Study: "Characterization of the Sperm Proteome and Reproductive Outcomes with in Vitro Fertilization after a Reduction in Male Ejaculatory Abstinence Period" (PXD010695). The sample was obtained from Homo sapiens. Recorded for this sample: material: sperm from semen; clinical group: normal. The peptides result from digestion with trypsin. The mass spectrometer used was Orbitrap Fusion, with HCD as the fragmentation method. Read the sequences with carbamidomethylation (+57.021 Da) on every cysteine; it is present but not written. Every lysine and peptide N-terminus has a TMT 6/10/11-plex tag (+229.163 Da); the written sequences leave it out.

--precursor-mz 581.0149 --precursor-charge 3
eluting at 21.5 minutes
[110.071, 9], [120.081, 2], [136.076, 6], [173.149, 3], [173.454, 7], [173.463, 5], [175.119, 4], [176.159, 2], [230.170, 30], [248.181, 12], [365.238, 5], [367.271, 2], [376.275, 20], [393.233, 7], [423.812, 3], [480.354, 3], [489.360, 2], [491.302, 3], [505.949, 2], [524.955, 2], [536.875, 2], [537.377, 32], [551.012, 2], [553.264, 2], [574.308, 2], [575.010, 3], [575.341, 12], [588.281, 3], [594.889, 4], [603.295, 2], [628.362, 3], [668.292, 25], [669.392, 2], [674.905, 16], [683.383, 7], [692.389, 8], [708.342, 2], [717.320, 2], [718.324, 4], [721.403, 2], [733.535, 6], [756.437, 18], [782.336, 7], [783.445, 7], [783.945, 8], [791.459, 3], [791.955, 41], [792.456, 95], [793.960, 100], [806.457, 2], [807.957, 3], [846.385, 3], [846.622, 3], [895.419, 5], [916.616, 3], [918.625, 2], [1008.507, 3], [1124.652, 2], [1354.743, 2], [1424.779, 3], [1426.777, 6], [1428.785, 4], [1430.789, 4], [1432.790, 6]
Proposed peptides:
  YCDNLLKK | confident, 99%
Modified residues: only the fixed ones; Chemical formula: C70[13C]12H136N15[15N]3O20S; Monoisotopic mass: 1740.0213 Da; Error: +0.9 ppm; Share of listed intensity explained: 33%; Bonds covered: 7 of 7; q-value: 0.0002; Protein: Cullin-2 (CUL2, Q13617); Residues the ladder does not order: none
Identified fragments:
- imm Y, 136.076
- whole tag, 230.170
- a1, 365.238
- y2(2+), 367.271
- y1, 376.275
- b1, 393.233
- y3(2+), 423.812
- y4(2+), 480.354
- y5(2+), 537.377
- b2, 553.264
- prec-18(3+), 575.010
- prec-17(3+), 575.341
- y6(2+), 594.889
- b3, 668.292
- y7(2+), 674.905
- b7(2+), 683.383
- y2, 733.535
- b4, 782.336
- y3, 846.622
- b5, 895.419
- b6, 1008.507